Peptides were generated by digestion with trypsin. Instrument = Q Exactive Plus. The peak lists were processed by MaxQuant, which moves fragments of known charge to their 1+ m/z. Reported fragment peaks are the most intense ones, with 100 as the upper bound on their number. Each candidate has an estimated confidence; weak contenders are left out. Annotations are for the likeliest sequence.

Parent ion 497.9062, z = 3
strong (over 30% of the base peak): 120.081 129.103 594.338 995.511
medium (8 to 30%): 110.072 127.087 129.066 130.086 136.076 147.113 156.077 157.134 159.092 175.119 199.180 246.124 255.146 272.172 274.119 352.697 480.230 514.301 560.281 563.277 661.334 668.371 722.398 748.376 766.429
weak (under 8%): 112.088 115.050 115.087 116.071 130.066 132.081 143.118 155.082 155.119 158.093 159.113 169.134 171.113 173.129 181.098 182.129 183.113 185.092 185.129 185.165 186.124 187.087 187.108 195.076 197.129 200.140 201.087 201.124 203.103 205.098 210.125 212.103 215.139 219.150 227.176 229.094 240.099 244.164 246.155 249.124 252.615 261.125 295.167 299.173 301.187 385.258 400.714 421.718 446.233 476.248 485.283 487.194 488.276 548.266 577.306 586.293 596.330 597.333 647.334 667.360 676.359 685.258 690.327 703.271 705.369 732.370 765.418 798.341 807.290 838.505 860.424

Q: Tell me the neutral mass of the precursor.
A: The m/z less the proton mass (1.00728), all multiplied by 3, is 1490.697 Da.

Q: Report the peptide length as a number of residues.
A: Its length is 13 residues.

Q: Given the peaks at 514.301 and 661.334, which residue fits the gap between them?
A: The gap is 147.033, which matches methionine (M) with oxidation, residue mass 147.035.

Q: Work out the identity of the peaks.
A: 175.119 (y1 +R) | 272.172 (y2 +P) | 385.258 (y3 +L) | 514.301 (y4 +E) | 661.334 (y5 +M(+15.99)) | 732.370 (y6 +A) | 860.424 (y7 +Q) | 205.098 (b2 +FG) | 158.093 (y1-NH3) | 255.146 (y2-NH3) | 597.333 (y5-CH4SO) | 668.371 (y6-CH4SO) | 421.718 (y7-H2O 2+) | 187.087 (b2-H2O) | 487.194 (b5-NH3) | 112.088 (Imm-R-NH3) | 120.081 (Imm-F)

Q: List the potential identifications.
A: {"FGGNQQQAM(+15.99)ELPR": "high, 99%"}